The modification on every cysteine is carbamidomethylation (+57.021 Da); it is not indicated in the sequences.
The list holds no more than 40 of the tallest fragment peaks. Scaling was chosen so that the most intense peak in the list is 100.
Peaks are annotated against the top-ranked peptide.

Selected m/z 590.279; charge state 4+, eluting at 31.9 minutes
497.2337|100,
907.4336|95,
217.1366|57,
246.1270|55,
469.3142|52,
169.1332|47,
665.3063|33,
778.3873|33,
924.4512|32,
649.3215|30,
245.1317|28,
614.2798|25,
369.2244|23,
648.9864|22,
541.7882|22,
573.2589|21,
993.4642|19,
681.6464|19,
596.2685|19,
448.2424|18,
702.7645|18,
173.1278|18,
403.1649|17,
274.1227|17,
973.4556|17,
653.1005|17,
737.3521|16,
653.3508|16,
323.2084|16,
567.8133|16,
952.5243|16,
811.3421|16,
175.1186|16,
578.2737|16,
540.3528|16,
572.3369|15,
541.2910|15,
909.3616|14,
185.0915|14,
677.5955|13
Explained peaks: 469.3142: y4, 540.3528: y5, 567.8133: y11^2+, 973.4556: y17^2+, 681.6464: y18^3+, 245.1317: b2, 924.4512: y17-98^2+, 778.3873: b7-17, 811.3421: b15-98^2+, 993.4642: b19-98^2+, 217.1366: a2, 323.2084: internal PPK
Top candidate: IMAPPERDM(ox)S(ph)PPEGDVAPPKK
Confidence in the match: good
Alternatives: nothing close
Mods: oxidation on M9 and phosphorylation on S10
Bonds covered: 6 of 20
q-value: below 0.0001
Source protein: Capping protein inhibiting regulator of actin like (Cracdl, E9Q3M9)
Neutral mass: 2357.087 Da
Residues the ladder does not order: I1-M2, P5-S10, P11-V16, P18-K21
Likely also present: CIELSCGSVR [z=2] - 175.1186: y1, 274.1227: b2, 403.1649: b3, 578.2737: y5, 665.3063: y6, 907.4336: y8

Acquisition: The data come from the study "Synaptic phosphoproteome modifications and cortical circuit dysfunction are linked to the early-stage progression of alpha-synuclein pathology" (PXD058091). Species: Mus musculus. Peptides were produced with trypsin as the protease. Spectra were recorded on Orbitrap Fusion Lumos using HCD fragmentation.